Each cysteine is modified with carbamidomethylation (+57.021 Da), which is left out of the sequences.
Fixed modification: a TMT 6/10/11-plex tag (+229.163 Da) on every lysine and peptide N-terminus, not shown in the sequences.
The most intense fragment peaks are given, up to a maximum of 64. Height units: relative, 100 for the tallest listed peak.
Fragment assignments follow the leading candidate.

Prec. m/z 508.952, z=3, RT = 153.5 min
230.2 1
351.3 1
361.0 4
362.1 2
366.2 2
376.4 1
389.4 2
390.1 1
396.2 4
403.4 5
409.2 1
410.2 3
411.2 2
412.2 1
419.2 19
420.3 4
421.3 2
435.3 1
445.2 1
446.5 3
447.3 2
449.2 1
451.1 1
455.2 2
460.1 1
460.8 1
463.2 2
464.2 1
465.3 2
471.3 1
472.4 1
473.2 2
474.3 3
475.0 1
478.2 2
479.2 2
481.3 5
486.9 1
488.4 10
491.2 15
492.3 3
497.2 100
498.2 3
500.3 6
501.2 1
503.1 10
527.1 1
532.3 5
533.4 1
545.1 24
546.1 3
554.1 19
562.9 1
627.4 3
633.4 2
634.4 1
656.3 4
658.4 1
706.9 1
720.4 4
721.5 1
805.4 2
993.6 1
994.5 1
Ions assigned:
- y3, 419.2
- y4, 532.3
- y5, 633.4
- y6, 720.4
- y6^2, 361.0
- b4, 805.4
- b6^2, 497.2
- b7^2, 554.1
- b8^2, 627.4
- b6-H2O^2, 488.4
- b7-H2O^2, 545.1
- precursor-H2O^3, 503.1
- y3 M+1, 420.3
- y4 M+1, 533.4
- y6 M+1, 721.5
Best hit: LEWFSTLFPR
Reliability: probable, 90%
Modifications: only the fixed ones
Molecular formula: C72[13C]4H110N15[15N]O17
Precursor neutral mass: 1523.834 Da

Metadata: The sample was prepared from Homo sapiens. Sample details: fraction: 18. The protein sample was treated with trypsin for digestion. Mass spectrometer: Orbitrap Fusion Lumos. Fragmentation method: CID. Expect fragment mass errors of up to 0.5 m/z.